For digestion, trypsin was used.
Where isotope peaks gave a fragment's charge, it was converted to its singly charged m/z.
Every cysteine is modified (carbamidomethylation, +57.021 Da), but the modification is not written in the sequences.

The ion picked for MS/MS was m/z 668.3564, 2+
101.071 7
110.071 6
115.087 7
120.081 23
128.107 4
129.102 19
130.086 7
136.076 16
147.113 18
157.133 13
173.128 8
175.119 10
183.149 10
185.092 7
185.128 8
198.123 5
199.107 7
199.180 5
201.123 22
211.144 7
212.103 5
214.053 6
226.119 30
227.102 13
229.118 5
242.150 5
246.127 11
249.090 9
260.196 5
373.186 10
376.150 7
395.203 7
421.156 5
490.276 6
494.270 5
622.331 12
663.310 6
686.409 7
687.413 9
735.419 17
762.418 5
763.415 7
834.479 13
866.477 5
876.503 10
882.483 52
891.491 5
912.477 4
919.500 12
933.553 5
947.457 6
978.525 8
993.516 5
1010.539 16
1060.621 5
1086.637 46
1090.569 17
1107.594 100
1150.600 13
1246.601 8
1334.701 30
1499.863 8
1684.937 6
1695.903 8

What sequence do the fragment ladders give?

The neutral mass is 1334.698 Da for the 2+ precursor at m/z 668.3564.

Series: y; read from: C-terminus; start: water plus a proton (19.018):
y1 175.119: +156.101 = R
y3 395.203: +220.084 = a mass that would fit G + Y
y4 494.270: +99.067 = V
y5 622.331: +128.061 = Q
y6 735.419: +113.088 = L/I
y7 882.483: +147.064 = F
y8 1010.539: +128.056 = Q
y9 1107.594: +97.055 = P
The last y ion falls 228.11 short of MH+, which corresponds to a mass that would fit D + L/I, or E + V, or M + P

Reading, N- to C-terminus: {228.11}PQFLQV{220.084}R (unresolved stretches are given as masses). L = Leu or Ile.

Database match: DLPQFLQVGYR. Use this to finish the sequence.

DL weighs 228.111, for the gap of 228.11.
GY weighs 220.085, for the gap of 220.084.
Calculated mass 1334.698 Da; observed 1334.698 Da.

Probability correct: 99%
Ions assigned: 101.07 is immonium Q, 120.08 is immonium F, 136.08 is immonium Y, 175.12 is y1, 201.12 is a2, 229.12 is b2, 373.19 is int PQF, 395.20 is y3, 494.27 is y4, 622.33 is y5, 735.42 is y6, 882.48 is y7, 993.52 is y8-17, 1010.54 is y8, 1090.57 is y9-17, 1107.59 is y9